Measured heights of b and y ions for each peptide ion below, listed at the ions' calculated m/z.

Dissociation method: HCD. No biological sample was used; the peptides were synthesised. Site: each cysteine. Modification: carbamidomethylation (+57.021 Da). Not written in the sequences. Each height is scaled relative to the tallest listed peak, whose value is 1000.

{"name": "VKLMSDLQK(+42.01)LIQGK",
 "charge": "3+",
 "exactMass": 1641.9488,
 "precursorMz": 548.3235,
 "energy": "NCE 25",
 "mz_array": [147.113, 204.134, 228.171, 279.684, 332.193, 337.681, 341.255, 364.737, 394.223, 428.766, 445.277, 458.252, 472.295, 485.308, 543.305, 558.361, 586.338, 599.847, 651.858, 656.389, 674.354, 708.400, 720.418, 728.466, 772.447, 787.438, 856.525, 915.497, 1085.602, 1198.686],
 "intensity_array": [30, 430, 180, 90, 440, 40, 50, 280, 80, 260, 760, 160, 120, 130, 700, 1000, 110, 210, 60, 80, 370, 120, 30, 950, 60, 340, 230, 250, 170, 100],
 "ann": ["y1", "y2", "b2", "y5^2", "y3", "b6^2", "b3", "y6^2", "b7^2", "y7^2", "y4", "b8^2", "b4", "y8^2", "b9^2", "y5", "y10^2", "b10^2", "y11^2", "b11^2", "b6", "y12^2", "b12^2", "y6", "y13^2", "b7", "y7", "b8", "b9", "b10"]}

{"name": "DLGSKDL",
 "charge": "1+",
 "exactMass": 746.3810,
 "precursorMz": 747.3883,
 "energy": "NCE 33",
 "mz_array": [229.118, 286.140, 373.172, 375.224, 462.256, 501.267, 519.277, 616.294, 632.361],
 "intensity_array": [750, 790, 400, 1000, 370, 490, 710, 1000, 360],
 "ann": ["b2", "b3", "b4", "y3", "y4", "b5", "y5", "b6", "y6"]}

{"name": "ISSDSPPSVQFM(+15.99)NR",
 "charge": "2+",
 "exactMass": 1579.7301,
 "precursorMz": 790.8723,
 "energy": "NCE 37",
 "mz_array": [175.119, 201.123, 288.155, 289.162, 403.182, 436.197, 490.214, 497.742, 546.269, 583.266, 587.267, 711.324, 810.393, 897.425, 994.477, 1091.530, 1178.562, 1293.589, 1380.621, 1467.653],
 "intensity_array": [91, 250, 34, 102, 45, 91, 45, 386, 1000, 205, 23, 295, 148, 250, 705, 375, 91, 23, 23, 23],
 "ann": ["y1", "b2", "b3", "y2", "b4", "y3", "b5", "y8^2", "y9^2", "y4", "b6", "y5", "y6", "y7", "y8", "y9", "y10", "y11", "y12", "y13"]}

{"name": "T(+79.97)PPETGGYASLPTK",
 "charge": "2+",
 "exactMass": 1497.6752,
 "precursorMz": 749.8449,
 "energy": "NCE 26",
 "mz_array": [147.113, 248.160, 345.213, 458.297, 545.329, 610.812, 616.366, 659.338, 779.430, 836.451, 893.473, 994.520, 1123.563, 1220.616, 1317.668],
 "intensity_array": [30, 10, 290, 40, 40, 180, 30, 1000, 20, 60, 140, 150, 260, 600, 30],
 "ann": ["y1", "y2", "y3", "y4", "y5", "y12^2", "y6", "y13^2", "y7", "y8", "y9", "y10", "y11", "y12", "y13"]}

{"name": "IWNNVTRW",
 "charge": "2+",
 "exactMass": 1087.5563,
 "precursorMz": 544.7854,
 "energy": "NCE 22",
 "mz_array": [205.097, 300.171, 361.198, 414.214, 442.741, 462.246, 488.243, 528.257, 561.314, 627.325, 675.357, 728.373, 789.400, 884.474, 975.480],
 "intensity_array": [300, 460, 60, 60, 90, 220, 200, 40, 90, 70, 170, 20, 1000, 250, 170],
 "ann": ["y1", "b2", "y2", "b3", "b7^2", "y3", "y7^2", "b4", "y4", "b5", "y5", "b6", "y6", "b7", "y7"]}

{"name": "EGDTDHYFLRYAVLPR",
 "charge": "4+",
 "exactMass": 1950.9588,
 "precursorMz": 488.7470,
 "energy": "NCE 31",
 "mz_array": [136.589, 175.119, 272.172, 385.256, 437.767, 478.938, 484.324, 494.309, 517.281, 550.963, 555.361, 567.843, 589.306, 608.313, 649.374, 717.904, 718.425],
 "intensity_array": [20, 130, 600, 170, 50, 530, 90, 300, 310, 520, 60, 560, 420, 530, 1000, 260, 340],
 "ann": ["y2^2", "y1", "y2", "y3", "y7^2", "y11^3", "y4", "y8^2", "y12^3", "y13^3", "y5", "y9^2", "y14^3", "y15^3", "y10^2", "y11^2", "y6"]}

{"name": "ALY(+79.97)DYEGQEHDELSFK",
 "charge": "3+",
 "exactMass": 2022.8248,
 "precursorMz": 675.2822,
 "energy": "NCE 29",
 "mz_array": [147.113, 185.128, 294.181, 381.213, 428.158, 494.297, 502.738, 543.185, 595.278, 623.340, 659.799, 738.367, 741.331, 798.844, 875.426, 920.359, 976.901, 1004.468, 1189.548, 1318.591],
 "intensity_array": [130, 160, 100, 80, 70, 20, 20, 20, 220, 20, 160, 70, 210, 270, 110, 1000, 60, 60, 100, 30],
 "ann": ["y1", "b2", "y2", "y3", "b3", "y4", "y8^2", "b4", "y10^2", "y5", "y11^2", "y6", "y12^2", "y13^2", "y7", "y14^2", "y15^2", "y8", "y10", "y11"]}

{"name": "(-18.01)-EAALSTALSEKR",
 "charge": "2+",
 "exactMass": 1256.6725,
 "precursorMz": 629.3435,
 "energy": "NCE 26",
 "mz_array": [175.119, 254.114, 303.214, 352.208, 367.198, 402.732, 432.257, 446.248, 454.230, 502.790, 519.289, 538.309, 555.277, 573.828, 626.314, 632.373, 703.410, 739.398, 804.457, 826.430, 891.489, 1004.573],
 "intensity_array": [140, 60, 360, 30, 560, 150, 120, 530, 340, 330, 540, 190, 40, 20, 140, 570, 600, 80, 690, 20, 1000, 40],
 "ann": ["y1", "b3", "y2", "y6^2", "b4", "y7^2", "y3", "y8^2", "b5", "y9^2", "y4", "y10^2", "b6", "y11^2", "b7", "y5", "y6", "b8", "y7", "b9", "y8", "y9"]}

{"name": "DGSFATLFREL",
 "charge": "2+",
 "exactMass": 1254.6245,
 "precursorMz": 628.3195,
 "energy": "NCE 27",
 "mz_array": [132.102, 173.056, 260.088, 261.145, 407.156, 417.246, 478.193, 498.251, 498.779, 542.295, 562.772, 564.314, 579.241, 677.398, 692.325, 778.446, 839.393, 849.483, 995.495, 996.551, 1083.583, 1124.537, 1140.605],
 "intensity_array": [60, 80, 250, 20, 100, 230, 170, 40, 30, 20, 70, 630, 70, 460, 50, 1000, 30, 810, 70, 210, 30, 30, 20],
 "ann": ["y1", "b2", "b3", "y2", "b4", "y3", "b5", "b9^2", "y8^2", "y9^2", "b10^2", "y4", "b6", "y5", "b7", "y6", "b8", "y7", "b9", "y8", "y9", "b10", "y10"]}

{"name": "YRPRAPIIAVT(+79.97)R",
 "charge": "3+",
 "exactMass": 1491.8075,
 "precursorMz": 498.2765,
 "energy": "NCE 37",
 "mz_array": [175.119, 287.166, 320.172, 322.685, 427.753, 484.295, 519.814, 569.348],
 "intensity_array": [730, 1000, 330, 260, 240, 290, 690, 270],
 "ann": ["y1", "b4^2", "b2", "b5^2", "b7^2", "b8^2", "b9^2", "b10^2"]}

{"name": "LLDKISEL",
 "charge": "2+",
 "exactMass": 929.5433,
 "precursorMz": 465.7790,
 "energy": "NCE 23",
 "mz_array": [132.102, 227.175, 261.145, 342.202, 348.177, 400.232, 409.237, 461.261, 470.297, 583.381, 589.356, 670.413, 704.383, 799.456, 817.467],
 "intensity_array": [180, 280, 10, 20, 20, 50, 30, 10, 30, 40, 40, 50, 1000, 240, 330],
 "ann": ["y1", "b2", "y2", "b3", "y3", "b7^2", "y7^2", "y4", "b4", "b5", "y5", "b6", "y6", "b7", "y7"]}

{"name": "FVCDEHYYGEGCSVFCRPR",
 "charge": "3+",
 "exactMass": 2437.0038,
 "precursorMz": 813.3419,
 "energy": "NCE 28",
 "mz_array": [175.119, 247.144, 272.172, 407.175, 522.202, 569.766, 662.798, 744.330, 788.303, 825.861, 894.391, 958.912, 1016.425, 1083.927, 1096.441, 1145.975],
 "intensity_array": [60, 130, 40, 50, 40, 100, 140, 270, 70, 490, 450, 290, 400, 40, 1000, 50],
 "ann": ["y1", "b2", "y2", "b3", "b4", "y9^2", "y11^2", "y12^2", "b6", "y13^2", "y14^2", "y15^2", "y16^2", "b17^2", "y17^2", "y18^2"]}

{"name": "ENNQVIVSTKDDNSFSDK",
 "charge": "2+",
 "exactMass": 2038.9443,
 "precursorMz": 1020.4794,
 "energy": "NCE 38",
 "mz_array": [147.113, 244.093, 262.140, 349.172, 358.136, 486.194, 496.240, 583.272, 585.263, 697.315, 812.342, 927.369, 1055.464, 1156.512, 1243.544, 1342.612, 1455.696],
 "intensity_array": [490, 882, 549, 941, 706, 804, 647, 627, 529, 961, 921, 1000, 373, 314, 569, 490, 353],
 "ann": ["y1", "b2", "y2", "y3", "b3", "b4", "y4", "y5", "b5", "y6", "y7", "y8", "y9", "y10", "y11", "y12", "y13"]}

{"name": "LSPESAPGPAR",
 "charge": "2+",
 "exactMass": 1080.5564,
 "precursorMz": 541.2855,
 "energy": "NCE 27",
 "mz_array": [201.123, 441.227, 484.743, 497.283, 568.320, 655.352, 784.395, 881.448],
 "intensity_array": [40, 1000, 50, 170, 30, 100, 30, 60],
 "ann": ["b2", "y9^2", "y10^2", "y5", "y6", "y7", "y8", "y9"]}